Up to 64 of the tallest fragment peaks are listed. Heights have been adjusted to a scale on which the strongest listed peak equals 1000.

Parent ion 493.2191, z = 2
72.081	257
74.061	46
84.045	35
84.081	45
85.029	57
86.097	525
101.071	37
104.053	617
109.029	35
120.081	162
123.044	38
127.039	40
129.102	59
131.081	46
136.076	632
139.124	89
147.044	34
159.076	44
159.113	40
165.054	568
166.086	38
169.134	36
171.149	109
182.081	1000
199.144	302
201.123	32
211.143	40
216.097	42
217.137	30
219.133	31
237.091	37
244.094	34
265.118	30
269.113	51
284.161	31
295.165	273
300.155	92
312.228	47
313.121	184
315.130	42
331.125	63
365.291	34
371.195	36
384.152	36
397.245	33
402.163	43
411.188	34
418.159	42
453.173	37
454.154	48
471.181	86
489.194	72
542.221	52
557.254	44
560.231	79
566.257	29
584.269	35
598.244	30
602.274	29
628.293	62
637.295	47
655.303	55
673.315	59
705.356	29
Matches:
1) ASSQDALMY: very high
Mods: none
Error: +1.4 ppm
Explained intensity: 55%
Protein match: Activity-dependent neuroprotector homeobox protein 2 (ADNP2, Q6IQ32)
Precursor neutral mass: 984.424 Da
Residues whose order the peaks leave open: A1-S2, S3-D5
Annotated peaks: 182.08 y1, 313.12 y2, 159.08 b2, 489.19 b5, 560.23 b6, 673.32 b7, 471.18 b5-H2O, 542.22 b6-H2O, 655.30 b7-H2O, 131.08 a2, 216.10 internal-SQ, 244.09 internal-QD, 300.16 internal-DAL, 315.13 internal-QDA, 331.13 internal-SQD, 402.16 internal-SQDA, 418.16 internal-SSQD, 84.05 immonium Q-NH3, 86.10 immonium L/I, 101.07 immonium Q, 104.05 immonium M, 136.08 immonium Y

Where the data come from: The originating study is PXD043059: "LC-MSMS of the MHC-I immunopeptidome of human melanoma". The origin of the sample is Homo sapiens. Sample details: extract: MHC class I immunoprecipitated peptides. Enzyme field: none; sample not digested. The mass spectrometer used for acquisition was orbitrap.